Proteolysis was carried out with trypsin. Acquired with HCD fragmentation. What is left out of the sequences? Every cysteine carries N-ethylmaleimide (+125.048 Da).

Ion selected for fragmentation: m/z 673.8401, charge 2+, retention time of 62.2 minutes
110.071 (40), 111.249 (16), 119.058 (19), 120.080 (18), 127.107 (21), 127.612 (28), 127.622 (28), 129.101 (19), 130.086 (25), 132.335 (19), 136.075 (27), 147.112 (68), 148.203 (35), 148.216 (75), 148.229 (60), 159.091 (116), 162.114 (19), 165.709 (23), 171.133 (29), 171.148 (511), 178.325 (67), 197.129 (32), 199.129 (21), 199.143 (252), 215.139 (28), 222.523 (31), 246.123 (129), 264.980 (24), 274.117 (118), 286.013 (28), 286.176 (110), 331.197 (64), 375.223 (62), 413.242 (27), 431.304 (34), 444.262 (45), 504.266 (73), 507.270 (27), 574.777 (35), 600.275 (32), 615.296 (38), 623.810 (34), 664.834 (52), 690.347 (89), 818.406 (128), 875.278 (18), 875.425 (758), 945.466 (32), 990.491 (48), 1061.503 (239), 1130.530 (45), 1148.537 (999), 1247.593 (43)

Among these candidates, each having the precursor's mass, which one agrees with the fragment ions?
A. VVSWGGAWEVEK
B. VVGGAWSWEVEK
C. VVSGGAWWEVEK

VVSWGGAWEVEK (A). Ion matches (b and y): 12 for A, 8 for B and 10 for C.

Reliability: 99%
Assignments: 147.112 = y_1, 375.223 = y_3, 504.266 = y_4, 690.347 = y_5, 818.406 = y_7, 875.425 = y_8, 1061.503 = y_9, 1148.537 = y_10, 574.777 = y_10++, 1247.593 = y_11, 199.143 = b_2, 286.176 = b_3, 129.101 = y_1-H2O, 130.086 = y_1-NH3, 1130.530 = y_10-H2O, 615.296 = y_11-H2O++, 171.148 = a_2, 664.834 = parent-H2O++, 246.123 = internal SW-CO, 274.117 = internal SW, 159.091 = imm. W